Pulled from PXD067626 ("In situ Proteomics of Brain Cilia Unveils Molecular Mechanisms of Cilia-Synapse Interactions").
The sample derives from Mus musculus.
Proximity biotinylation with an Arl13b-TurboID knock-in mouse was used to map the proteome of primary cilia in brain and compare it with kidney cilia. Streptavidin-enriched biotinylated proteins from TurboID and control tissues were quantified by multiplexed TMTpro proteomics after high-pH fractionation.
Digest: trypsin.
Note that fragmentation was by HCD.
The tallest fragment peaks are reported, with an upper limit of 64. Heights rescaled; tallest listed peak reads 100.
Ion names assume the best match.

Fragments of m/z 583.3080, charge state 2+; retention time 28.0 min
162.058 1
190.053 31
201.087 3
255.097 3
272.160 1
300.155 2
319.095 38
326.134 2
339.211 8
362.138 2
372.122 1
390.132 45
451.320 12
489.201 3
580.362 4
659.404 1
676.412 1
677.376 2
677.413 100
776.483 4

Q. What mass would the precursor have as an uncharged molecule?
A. First m/z − 1.00728, then × 2: 1164.601 Da.

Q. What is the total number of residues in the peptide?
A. 7 amino acid residues.

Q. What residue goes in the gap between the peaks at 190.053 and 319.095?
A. The peaks are 129.042 apart, matching glutamate (E) with residue mass 129.043.

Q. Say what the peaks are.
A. 162.058 is a1+; 190.053 is b1+; 201.087 is internal EA; 255.097 is b2-CH4SO+; 300.155 is internal EAV; 319.095 is b2+; 326.134 is b3-CH4SO+; 362.138 is a3+; 372.122 is b3-H2O+; 390.132 is b3+; 451.320 is y1+; 489.201 is b4+; 580.362 is y2+; 659.404 is y3-H2O+; 677.413 is y3+; 776.483 is y4+

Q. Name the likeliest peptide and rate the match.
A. [+42.0106]-M[+15.9949]EAVPEK[+304.2071]
Conf.: very strong
Not ruled out: -

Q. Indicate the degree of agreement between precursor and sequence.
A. The m/z calculates to 583.3083, so the error is -0.6 ppm.